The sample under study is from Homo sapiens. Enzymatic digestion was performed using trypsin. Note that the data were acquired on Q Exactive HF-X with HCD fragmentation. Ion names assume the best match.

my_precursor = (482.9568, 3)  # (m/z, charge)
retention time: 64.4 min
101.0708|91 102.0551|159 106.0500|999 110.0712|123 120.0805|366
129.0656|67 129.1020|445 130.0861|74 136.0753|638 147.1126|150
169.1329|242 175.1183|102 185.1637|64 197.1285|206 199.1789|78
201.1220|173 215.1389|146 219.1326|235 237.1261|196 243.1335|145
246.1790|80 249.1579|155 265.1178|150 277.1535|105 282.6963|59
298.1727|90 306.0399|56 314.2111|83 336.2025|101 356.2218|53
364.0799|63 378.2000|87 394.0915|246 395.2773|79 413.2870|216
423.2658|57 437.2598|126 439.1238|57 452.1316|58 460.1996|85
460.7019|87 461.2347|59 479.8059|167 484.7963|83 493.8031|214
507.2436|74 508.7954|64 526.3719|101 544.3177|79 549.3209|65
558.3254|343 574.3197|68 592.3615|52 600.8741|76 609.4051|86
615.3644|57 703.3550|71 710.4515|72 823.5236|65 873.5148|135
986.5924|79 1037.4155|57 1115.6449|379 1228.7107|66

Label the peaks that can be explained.
102.0551 [immonium E], 106.0500 [y1], 136.0753 [immonium Y], 169.1329 [internal VP-CO], 197.1285 [internal VP], 201.1220 [y2-H2O], 215.1389 [internal LE-CO], 219.1326 [y2], 243.1335 [internal LE], 249.1579 [internal YL-CO], 265.1178 [internal TY], 277.1535 [internal YL], 298.1727 [internal PVT], 314.2111 [y3-H2O], 378.2000 [internal TYL], 395.2773 [b4-H2O], 413.2870 [b4], 437.2598 [b8++], 461.2347 [internal PVTY], 484.7963 [b9-H2O++], 493.8031 [b9++], 507.2436 [internal TYLE], 549.3209 [b10-H2O++], 558.3254 [b10++], 574.3197 [internal PVTYL], 609.4051 [b6], 710.4515 [b7], 873.5148 [b8], 986.5924 [b9], 1115.6449 [b10], 1228.7107 [b11]

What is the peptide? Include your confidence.
KGKVPVTYLELLS
Match probability: 99%
Lower-ranked matches: none close

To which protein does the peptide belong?
Endophilin-B2 (SH3GLB2, Q9NR46), residues 383 to 395.

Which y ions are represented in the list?
y1 and y2.

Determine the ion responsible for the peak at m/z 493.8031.
The signal at m/z 493.8031 is annotated b9++: the first 9 residues (KGKVPVTYL), charge 2+.

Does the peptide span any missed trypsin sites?
Cleavage was missed after K1 and K3, for a total of 2.